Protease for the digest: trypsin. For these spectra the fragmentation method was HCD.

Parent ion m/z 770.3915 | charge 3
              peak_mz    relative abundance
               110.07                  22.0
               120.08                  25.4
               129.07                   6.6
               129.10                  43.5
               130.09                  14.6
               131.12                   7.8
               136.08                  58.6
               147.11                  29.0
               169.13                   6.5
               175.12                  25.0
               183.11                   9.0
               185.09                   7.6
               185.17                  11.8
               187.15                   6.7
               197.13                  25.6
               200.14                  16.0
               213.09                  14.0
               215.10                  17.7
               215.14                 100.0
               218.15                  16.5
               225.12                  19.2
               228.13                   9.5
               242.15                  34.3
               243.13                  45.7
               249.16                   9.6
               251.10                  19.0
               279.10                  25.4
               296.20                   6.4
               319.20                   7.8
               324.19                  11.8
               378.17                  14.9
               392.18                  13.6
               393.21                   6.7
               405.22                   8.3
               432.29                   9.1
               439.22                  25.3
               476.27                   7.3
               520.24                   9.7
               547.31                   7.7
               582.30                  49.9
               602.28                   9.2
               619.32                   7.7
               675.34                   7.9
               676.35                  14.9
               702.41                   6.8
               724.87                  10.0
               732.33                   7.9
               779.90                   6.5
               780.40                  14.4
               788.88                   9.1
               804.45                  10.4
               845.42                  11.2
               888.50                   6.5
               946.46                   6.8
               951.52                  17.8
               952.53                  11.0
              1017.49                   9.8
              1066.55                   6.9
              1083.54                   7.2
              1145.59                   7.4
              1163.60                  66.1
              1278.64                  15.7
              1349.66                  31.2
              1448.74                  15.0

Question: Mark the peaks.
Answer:
  147.11 y1
  218.15 y2
  319.20 y3
  432.29 y4
  547.31 y5
  676.35 y6
  804.45 y7
  951.52 y8
  476.27 y8^2
  1066.55 y9
  1163.60 y10
  582.30 y10^2
  1278.64 y11
  1349.66 y12
  675.34 y12^2
  1448.74 y13
  724.87 y13^2
  788.88 y14^2
  243.13 b2
  129.10 y1-18
  130.09 y1-17
  200.14 y2-18
  1145.59 y10-18
  779.90 y14-18^2
  780.40 y14-17^2
  225.12 b2-18
  324.19 b3-18
  439.22 b4-18
  602.28 b5-18
  215.14 a2
  185.09 int(DP-28)
  213.09 int(DP)
  215.10 int(VD)
  228.13 int(QV)
  242.15 int(LQ)
  251.10 int(DY-28)
  279.10 int(DY)
  378.17 int(VDY)
  392.18 int(DYL)
  405.22 int(YLQ)
  520.24 int(DYLQ)
  120.08 imm. F
  136.08 imm. Y

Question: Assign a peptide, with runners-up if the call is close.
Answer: ELVDYLQVADPDFKEDLTAK
Reliability: firm, 99%

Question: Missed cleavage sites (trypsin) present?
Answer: After K14; 1 in total.

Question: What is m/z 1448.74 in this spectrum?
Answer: m/z 1448.74 is y13: the last 13 residues (VADPDFKEDLTAK), charge 1+.